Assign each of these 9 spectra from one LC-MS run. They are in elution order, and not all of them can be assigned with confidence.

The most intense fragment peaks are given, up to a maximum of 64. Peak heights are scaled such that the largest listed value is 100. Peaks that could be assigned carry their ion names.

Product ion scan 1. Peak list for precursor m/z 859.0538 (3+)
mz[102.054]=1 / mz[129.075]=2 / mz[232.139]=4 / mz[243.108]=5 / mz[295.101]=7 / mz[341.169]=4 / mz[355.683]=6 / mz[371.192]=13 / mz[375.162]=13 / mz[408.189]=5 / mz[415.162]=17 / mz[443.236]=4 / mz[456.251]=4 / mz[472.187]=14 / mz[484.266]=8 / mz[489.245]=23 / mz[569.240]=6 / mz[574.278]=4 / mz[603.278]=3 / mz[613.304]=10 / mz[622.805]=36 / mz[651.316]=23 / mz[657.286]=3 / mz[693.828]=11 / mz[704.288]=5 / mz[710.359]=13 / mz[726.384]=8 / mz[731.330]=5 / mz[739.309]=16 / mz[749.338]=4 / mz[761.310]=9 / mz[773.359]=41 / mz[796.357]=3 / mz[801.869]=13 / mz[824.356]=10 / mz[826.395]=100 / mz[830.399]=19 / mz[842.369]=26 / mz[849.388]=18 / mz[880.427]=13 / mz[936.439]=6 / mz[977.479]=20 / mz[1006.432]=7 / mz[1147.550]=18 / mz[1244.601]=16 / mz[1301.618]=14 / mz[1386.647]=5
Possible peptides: no confident match

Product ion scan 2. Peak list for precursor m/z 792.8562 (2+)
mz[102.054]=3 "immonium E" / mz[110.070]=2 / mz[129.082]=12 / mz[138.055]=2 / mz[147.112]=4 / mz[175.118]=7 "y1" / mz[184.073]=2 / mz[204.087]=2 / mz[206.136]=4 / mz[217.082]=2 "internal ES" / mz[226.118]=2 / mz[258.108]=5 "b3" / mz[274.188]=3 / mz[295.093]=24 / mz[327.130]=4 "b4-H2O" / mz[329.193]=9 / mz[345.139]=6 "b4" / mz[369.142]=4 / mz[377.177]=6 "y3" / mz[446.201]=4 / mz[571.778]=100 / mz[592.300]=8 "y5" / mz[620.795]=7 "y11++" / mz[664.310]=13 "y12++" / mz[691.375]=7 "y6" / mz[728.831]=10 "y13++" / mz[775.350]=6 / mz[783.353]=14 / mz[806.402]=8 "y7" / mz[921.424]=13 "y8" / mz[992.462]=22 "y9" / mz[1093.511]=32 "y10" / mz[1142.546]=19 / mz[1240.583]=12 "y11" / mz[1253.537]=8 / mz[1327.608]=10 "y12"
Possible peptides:
- GAESFTADDVSKSDR: 0.90

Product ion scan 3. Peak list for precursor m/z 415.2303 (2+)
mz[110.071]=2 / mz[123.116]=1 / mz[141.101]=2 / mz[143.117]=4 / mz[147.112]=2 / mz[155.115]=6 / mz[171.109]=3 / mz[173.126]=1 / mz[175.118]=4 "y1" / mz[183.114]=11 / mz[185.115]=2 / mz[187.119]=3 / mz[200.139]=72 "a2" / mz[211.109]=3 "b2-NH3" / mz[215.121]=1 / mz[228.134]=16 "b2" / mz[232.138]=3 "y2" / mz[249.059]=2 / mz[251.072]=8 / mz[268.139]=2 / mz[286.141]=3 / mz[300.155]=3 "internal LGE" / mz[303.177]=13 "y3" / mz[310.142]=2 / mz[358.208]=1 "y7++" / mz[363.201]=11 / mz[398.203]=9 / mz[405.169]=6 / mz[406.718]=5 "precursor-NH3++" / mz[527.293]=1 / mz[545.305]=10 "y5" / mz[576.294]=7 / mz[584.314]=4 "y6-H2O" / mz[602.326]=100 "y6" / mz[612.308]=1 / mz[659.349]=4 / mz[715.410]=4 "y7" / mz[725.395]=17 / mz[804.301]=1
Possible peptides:
- NLGEIAGR: 0.95

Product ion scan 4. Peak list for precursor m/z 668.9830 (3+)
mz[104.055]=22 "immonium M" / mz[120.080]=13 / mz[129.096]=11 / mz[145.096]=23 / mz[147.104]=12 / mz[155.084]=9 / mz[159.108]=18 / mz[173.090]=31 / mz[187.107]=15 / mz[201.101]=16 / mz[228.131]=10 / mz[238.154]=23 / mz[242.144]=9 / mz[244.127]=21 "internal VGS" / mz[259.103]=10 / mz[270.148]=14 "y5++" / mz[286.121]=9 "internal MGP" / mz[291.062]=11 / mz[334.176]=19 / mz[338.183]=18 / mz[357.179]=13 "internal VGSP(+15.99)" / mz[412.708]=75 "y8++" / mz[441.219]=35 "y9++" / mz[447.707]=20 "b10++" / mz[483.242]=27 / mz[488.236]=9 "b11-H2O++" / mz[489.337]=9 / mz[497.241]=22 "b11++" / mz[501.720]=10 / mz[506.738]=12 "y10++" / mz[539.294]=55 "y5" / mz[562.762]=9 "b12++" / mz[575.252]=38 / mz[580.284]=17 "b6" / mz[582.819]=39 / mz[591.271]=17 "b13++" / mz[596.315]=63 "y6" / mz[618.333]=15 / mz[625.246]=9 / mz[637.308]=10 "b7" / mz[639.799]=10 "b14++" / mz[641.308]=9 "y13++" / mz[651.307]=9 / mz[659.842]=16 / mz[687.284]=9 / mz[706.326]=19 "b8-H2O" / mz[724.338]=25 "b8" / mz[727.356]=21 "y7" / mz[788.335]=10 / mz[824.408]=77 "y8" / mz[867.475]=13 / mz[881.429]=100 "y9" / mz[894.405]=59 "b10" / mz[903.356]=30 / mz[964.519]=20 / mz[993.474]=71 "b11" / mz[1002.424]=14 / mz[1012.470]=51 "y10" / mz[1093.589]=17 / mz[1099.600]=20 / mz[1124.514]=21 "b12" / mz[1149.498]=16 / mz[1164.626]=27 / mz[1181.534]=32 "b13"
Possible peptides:
- SAQHGVGSP(+15.99)GVMGPMGPP(+15.99)GPR: 0.80
- SAQHGVGSP(+15.99)GVMGPMGP(+15.99)PGPR: 0.05
- SAQHGVGSP(+15.99)GVMGPMGPPGP(+15.99)R: 0.05
The site of the modification is ambiguous.

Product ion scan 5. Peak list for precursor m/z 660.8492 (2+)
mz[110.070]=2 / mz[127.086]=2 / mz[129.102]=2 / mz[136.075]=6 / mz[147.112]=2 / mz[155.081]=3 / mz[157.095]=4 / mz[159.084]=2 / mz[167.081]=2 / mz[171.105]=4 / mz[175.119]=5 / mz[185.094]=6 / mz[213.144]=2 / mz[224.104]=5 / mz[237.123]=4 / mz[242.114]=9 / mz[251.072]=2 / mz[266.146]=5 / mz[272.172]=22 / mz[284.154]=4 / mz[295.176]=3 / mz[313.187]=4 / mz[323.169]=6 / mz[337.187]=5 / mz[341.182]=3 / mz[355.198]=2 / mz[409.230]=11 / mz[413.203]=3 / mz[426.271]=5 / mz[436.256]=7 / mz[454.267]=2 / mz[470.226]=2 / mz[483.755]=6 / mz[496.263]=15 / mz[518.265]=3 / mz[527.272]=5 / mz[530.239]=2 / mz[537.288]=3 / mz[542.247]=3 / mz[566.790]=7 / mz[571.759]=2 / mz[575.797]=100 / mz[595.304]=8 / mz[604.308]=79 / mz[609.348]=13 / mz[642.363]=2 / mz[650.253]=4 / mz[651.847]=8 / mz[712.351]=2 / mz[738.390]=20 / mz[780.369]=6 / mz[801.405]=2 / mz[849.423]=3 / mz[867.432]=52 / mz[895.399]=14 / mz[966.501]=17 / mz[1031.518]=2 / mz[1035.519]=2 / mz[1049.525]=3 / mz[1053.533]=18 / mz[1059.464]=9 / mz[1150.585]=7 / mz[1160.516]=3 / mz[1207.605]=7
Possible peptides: unidentified

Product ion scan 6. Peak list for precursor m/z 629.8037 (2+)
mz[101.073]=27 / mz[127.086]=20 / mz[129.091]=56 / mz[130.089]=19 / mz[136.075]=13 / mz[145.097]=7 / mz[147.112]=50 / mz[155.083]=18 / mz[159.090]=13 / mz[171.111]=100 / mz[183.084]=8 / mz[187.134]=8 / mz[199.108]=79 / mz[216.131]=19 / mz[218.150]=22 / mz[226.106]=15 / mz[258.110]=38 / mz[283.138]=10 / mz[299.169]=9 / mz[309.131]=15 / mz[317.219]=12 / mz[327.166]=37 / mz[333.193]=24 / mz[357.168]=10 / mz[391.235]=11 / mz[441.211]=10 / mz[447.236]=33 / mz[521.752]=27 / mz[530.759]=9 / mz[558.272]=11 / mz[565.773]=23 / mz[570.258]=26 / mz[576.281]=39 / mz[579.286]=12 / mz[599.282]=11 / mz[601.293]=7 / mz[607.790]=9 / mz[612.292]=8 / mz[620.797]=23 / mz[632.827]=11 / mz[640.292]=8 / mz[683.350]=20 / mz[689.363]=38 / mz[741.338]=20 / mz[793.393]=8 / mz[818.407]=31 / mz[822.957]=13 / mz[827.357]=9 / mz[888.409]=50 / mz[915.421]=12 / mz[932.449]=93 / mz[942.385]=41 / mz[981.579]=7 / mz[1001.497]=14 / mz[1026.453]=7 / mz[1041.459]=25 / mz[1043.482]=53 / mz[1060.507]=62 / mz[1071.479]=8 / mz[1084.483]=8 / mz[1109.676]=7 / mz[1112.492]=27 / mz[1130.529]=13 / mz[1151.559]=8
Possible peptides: not identified

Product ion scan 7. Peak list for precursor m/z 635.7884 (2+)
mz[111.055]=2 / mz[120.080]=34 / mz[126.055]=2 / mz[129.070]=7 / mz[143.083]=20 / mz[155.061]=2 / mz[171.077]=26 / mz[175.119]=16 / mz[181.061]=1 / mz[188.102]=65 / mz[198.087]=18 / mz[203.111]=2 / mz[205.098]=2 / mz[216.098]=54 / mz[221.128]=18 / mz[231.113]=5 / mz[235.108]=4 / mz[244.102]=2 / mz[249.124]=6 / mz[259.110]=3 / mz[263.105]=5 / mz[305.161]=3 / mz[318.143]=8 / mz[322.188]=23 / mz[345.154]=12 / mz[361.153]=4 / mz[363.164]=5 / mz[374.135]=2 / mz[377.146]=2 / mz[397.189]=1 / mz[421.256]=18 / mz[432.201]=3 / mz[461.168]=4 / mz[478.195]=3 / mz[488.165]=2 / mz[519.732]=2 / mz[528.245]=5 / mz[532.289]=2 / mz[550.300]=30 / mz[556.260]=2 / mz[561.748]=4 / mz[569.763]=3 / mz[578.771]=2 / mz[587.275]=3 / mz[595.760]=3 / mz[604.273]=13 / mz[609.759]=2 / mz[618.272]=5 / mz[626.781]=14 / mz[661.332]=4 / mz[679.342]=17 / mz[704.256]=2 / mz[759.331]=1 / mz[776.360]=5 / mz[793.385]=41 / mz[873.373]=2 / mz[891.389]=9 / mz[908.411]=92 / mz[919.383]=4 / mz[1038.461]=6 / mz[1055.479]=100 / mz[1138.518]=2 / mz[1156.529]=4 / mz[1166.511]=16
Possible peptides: unknown

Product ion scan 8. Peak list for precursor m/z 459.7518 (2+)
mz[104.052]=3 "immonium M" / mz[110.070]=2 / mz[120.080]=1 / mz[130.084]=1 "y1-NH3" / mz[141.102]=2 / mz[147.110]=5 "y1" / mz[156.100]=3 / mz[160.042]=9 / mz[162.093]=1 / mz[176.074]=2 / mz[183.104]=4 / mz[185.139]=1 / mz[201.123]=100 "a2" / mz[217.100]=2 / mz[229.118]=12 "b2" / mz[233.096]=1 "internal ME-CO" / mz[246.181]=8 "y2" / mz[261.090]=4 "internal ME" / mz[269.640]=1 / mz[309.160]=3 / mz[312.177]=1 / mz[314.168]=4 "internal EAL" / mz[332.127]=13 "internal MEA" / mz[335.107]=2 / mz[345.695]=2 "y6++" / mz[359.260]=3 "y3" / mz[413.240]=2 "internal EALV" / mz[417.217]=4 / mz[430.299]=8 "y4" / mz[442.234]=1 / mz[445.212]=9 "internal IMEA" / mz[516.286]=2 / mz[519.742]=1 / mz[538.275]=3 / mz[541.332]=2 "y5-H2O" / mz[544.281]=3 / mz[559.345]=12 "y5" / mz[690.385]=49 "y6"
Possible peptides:
- DIMEALVK: 0.95

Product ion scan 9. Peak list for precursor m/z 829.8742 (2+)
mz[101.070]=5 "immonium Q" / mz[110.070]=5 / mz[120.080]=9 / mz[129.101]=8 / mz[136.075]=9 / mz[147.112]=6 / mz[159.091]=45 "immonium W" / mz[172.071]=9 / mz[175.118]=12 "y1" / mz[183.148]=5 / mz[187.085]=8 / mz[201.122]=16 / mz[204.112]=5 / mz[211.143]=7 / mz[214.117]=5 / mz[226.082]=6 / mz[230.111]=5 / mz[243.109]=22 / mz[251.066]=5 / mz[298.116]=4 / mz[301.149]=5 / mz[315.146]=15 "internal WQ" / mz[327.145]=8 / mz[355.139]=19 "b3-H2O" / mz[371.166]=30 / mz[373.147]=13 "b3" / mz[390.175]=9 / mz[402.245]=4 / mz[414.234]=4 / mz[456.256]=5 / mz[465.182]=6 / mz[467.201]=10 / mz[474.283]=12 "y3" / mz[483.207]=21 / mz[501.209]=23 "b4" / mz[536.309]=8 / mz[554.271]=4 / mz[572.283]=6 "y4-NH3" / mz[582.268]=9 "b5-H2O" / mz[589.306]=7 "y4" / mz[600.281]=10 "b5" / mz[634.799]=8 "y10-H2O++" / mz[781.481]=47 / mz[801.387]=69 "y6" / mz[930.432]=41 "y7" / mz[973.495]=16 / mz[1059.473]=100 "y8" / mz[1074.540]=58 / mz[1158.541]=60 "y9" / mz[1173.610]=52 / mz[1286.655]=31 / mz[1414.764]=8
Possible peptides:
- EGWQVEEPDDWLR: 0.99

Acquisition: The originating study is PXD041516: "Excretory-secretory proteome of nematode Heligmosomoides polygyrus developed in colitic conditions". The biological source of the sample is Heligmosomoides polygyrus bakeri. Experimental condition: material: excretory-secretory products; time: L4 stage (6 days post infection). Protein cleavage by trypsin. Spectrometer: LTQ Orbitrap Elite.